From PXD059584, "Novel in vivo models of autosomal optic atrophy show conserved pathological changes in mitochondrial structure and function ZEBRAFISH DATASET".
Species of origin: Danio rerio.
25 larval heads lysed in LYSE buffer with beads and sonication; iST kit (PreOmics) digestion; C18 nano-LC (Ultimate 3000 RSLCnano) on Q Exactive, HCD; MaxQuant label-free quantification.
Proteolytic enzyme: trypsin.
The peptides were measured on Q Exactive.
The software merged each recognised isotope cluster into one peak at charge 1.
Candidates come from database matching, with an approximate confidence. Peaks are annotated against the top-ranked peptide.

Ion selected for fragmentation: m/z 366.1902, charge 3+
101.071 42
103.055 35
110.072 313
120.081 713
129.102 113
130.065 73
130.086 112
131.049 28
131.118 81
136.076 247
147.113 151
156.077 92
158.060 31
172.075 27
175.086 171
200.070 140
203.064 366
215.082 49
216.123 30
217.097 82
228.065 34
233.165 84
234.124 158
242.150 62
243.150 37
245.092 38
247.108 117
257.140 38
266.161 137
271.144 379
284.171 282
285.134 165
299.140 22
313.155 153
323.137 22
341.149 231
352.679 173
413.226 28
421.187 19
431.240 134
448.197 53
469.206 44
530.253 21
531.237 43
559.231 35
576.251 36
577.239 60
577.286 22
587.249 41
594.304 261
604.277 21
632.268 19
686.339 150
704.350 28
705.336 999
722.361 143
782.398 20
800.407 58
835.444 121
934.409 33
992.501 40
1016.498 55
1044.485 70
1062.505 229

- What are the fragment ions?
  147.11 = y1; 284.17 = y2; 431.24 = y3; 216.12 = y3++; 594.30 = y4; 722.36 = y5; 835.44 = y6; 129.10 = y1-H2O; 130.09 = y1-NH3; 266.16 = y2-H2O; 413.23 = y3-H2O; 705.34 = y5-NH3; 245.09 = b2-NH3; 234.12 = a2; 242.15 = int LQ; 257.14 = int FH-CO; 285.13 = int FH; 448.20 = int YFH; 101.07 = imm Q; 110.07 = imm H; 120.08 = imm F; 136.08 = imm Y

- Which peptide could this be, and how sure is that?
  NFLQYFHK
Estimated probability: 0.99

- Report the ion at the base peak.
  Ion y5-NH3 is the peak at m/z 705.336: the last 5 residues (QYFHK), charge 1+ after loss of ammonia.

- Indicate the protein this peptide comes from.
  Eukaryotic translation initiation factor 3 subunit L (eif3l, Q7T2A5), residues 53 to 60.

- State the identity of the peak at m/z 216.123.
  m/z 216.123: y3++, the last 3 residues (FHK), charge 2+.